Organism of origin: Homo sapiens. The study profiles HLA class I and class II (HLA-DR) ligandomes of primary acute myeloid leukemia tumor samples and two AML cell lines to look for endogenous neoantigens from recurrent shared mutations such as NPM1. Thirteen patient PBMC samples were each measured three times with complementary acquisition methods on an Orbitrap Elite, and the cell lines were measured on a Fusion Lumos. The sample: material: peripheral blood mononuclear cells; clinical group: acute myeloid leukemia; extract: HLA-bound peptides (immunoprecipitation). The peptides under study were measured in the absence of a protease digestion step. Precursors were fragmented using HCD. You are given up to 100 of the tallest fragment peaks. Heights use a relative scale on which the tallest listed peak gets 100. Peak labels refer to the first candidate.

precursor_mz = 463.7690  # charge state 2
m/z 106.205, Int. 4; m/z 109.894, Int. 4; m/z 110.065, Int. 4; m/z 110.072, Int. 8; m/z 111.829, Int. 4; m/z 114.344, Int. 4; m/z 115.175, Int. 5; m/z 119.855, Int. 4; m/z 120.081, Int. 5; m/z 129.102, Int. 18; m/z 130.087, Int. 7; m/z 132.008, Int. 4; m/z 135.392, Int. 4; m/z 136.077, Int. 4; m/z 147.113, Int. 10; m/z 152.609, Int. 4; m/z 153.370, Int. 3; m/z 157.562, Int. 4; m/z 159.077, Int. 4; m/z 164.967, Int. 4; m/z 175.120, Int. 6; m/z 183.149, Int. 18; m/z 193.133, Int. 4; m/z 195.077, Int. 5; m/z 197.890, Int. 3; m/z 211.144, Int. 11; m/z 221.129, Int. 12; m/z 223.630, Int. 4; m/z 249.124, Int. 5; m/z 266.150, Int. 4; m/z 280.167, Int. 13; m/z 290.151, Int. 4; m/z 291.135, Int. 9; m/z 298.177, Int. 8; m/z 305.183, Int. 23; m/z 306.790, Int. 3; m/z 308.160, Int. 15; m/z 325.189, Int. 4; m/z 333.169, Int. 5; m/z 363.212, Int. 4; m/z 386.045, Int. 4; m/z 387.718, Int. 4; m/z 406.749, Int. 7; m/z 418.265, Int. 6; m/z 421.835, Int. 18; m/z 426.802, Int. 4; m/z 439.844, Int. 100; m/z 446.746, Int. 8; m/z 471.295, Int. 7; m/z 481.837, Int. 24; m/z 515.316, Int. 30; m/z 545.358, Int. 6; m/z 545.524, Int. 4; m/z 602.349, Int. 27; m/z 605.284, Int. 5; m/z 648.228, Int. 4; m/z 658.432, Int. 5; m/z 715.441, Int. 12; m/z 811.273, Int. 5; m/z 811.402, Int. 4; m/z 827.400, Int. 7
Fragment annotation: {"y1 +K": 147.11, "y3 +SA": 305.18, "y4 +L": 418.27, "y5 +P": 515.32, "y6 +S": 602.35, "y7 +L": 715.44, "y8++ +P": 406.75, "b3 +NPL": 325.19, "y1-H2O": 129.10, "y1-NH3": 130.09, "b2-NH3": 195.08, "b3-NH3": 308.16, "internal-PLS-H2O": 280.17, "internal-PLS": 298.18}
Top hit: NPLSPLSAK (prob. 0.99)
Elemental formula: C41H71N11O13
Monoisotopic mass: 925.5233 Da
Precursor mass error: +0.2 ppm
Source protein: PHD and RING finger domain-containing protein 1 (PHRF1, Q9P1Y6)
Location: 452-460
Taxon: Homo sapiens
Neutral mass: 925.523 Da
Stretches of unproven order: S7-A8